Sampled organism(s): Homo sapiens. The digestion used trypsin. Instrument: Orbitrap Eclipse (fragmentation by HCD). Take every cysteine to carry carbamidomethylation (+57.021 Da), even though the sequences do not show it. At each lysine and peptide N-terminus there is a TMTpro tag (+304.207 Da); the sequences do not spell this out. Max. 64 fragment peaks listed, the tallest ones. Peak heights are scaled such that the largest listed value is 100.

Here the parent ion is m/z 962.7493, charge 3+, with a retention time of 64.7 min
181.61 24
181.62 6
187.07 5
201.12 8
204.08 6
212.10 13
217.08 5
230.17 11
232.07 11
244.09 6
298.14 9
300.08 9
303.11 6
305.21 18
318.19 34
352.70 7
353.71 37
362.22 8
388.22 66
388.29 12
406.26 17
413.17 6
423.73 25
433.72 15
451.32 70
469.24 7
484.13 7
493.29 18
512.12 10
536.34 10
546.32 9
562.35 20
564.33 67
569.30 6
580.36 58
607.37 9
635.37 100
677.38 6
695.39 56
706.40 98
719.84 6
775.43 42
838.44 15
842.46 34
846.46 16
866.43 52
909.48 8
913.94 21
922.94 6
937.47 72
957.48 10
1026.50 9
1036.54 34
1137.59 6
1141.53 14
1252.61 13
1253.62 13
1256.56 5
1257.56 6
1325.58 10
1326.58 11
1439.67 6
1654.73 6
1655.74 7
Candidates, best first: {"TSAAACAVTDLS(+79.97)DDS(+79.97)DFDEK": "confident, 99%"}
Modified residues: phosphorylation on S12 and phosphorylation on S15; Calculated monoisotopic mass: 2885.2212 Da; Precursor error: +1.7 ppm; Explained intensity: 66%; From protein: Something about silencing protein 10 (UTP3, Q9NQZ2); Location: 354-373; Residues the ladder does not order: L11-S15
Fragment assignments:
201.12  internal-VT
204.08  internal-AC-CO
217.08  internal-TD
232.07  internal-AC
303.11  internal-AAC
305.21  tag ion
406.26  b1
451.32  y1
493.29  b2
536.34  a3
546.32  b3-H2O
562.35  y2-H2O
564.33  b3
580.36  y2
607.37  a4
635.37  b4
677.38  y3-H2O
695.39  y3
706.40  b5
838.44  a6
842.46  y4
866.43  b6
909.48  a7
937.47  b7
957.48  y5
1026.50  y6-H3PO4
1036.54  b8
1137.59  b9
1141.53  y7-H3PO4
1252.61  b10
1253.62  b10 isotope
1256.56  y8-H3PO4
1257.56  y8-H3PO4 isotope